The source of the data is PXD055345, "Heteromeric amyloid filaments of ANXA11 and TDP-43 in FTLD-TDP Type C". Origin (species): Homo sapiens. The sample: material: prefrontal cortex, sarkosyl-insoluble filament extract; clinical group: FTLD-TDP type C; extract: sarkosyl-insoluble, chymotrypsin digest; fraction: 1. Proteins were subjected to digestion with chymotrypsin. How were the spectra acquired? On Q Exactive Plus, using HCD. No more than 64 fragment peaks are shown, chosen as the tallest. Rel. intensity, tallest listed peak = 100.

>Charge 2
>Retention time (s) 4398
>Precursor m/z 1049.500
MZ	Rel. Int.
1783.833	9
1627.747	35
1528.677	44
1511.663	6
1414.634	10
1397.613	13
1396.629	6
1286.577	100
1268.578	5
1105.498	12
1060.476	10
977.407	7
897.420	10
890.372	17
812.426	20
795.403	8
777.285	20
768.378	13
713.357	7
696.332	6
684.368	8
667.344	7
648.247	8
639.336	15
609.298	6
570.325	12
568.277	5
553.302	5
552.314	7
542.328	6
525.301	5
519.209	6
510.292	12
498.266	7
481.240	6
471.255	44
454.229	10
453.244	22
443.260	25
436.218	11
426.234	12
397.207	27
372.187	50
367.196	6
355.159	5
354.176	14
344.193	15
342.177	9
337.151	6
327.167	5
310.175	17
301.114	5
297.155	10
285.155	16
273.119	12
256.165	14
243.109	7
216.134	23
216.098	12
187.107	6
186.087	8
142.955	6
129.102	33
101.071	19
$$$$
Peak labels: 310.175 y(2) +KY; 397.207 y(3) +S; 510.292 y(4) +I; 639.336 y(5) +E; 768.378 y(6) +E; 897.420 y(7) +E; 1060.476 y(8) +Y; 1286.577 y(10) +PE; 1414.634 y(11) +Q; 1528.677 y(12) +N; 1627.747 y(13) +V; 1783.833 y(15) +GV; 187.107 b(2) +VS; 372.187 b(4) +QG; 471.255 b(5) +V; 570.325 b(6) +V; 684.368 b(7) +N; 812.426 b(8) +Q; 1268.578 y(10)-H2O; 1396.629 y(11)-H2O; 1397.613 y(11)-NH3; 1511.663 y(12)-NH3; 297.155 b(3)-H2O; 354.176 b(4)-H2O; 355.159 b(4)-NH3; 453.244 b(5)-H2O; 454.229 b(5)-NH3; 552.314 b(6)-H2O; 553.302 b(6)-NH3; 667.344 b(7)-NH3; 795.403 b(8)-NH3; 344.193 a(4); 443.260 a(5); 542.328 a(6); 186.087 internal QG; 216.098 internal SQ; 216.134 internal SK; 243.109 internal NQ; 256.165 internal GVV; 273.119 internal SQG; 285.155 internal QGV; 342.177 internal VNQ; 519.209 internal PEYE; 648.247 internal PEYEE; 101.071 Q immonium
Candidate sequences: {"VSQGVVNQPEYEEEISKY": "99%"}
Molecular formula: C92H140N22O34 | Intensity explained: 80% | Cleavages seen: 14 of 17 | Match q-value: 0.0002 | Protein: 2-oxoglutarate dehydrogenase complex component E1 (OGDH, Q02218) | Protein's organism: Homo sapiens | Residues whose order the peaks leave open: V1-S2, P9-E10, K17-Y18